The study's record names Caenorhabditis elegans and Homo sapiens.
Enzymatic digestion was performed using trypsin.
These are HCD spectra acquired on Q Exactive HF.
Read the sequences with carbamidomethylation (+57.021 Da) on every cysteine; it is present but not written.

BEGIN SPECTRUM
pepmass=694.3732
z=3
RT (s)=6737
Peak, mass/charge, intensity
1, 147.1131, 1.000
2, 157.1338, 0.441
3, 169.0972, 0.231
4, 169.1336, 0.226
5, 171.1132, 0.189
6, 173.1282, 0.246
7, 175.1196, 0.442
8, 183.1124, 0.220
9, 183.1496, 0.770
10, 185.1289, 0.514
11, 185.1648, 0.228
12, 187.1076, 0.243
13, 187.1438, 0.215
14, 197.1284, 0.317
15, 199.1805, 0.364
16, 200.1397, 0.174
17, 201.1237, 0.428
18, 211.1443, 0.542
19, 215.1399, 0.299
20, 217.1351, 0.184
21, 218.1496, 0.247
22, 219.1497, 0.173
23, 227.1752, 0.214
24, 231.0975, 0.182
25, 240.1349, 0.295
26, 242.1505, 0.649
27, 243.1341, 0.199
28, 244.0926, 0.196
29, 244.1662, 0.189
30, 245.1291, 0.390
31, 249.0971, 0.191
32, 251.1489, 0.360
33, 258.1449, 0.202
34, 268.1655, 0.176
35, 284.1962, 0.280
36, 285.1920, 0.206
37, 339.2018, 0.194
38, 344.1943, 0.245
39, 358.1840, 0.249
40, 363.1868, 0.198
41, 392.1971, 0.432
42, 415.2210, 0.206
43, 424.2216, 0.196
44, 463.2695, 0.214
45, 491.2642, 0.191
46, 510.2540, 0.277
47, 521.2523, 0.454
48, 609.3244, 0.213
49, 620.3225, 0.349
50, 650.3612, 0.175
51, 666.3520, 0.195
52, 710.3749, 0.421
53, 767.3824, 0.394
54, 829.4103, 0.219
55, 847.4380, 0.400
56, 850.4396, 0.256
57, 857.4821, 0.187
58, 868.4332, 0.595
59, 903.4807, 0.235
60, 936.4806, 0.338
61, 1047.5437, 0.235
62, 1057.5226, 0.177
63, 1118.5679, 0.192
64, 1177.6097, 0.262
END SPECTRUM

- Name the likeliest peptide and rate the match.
  LQQHLTEIASLHTVFSEK
Match probability: 99%

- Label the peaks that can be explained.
  147.1131 (y1), 242.1505 (b2), 245.1291 (b4-H2O 2+), 258.1449 (y2-H2O), 363.1868 (y3), 415.2210 (y7-H2O 2+), 424.2216 (y7 2+), 510.2540 (y4), 609.3244 (y5), 710.3749 (y6), 829.4103 (y7-H2O), 847.4380 (y7), 850.4396 (b7), 903.4807 (b16 2+), 1047.5437 (y9), 1118.5679 (y10)

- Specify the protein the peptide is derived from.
  t-SNARE coiled-coil homology domain-containing protein (syx-18, O76413, Caenorhabditis elegans), residues 336 to 353.

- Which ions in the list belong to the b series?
  b2, b7 and b16.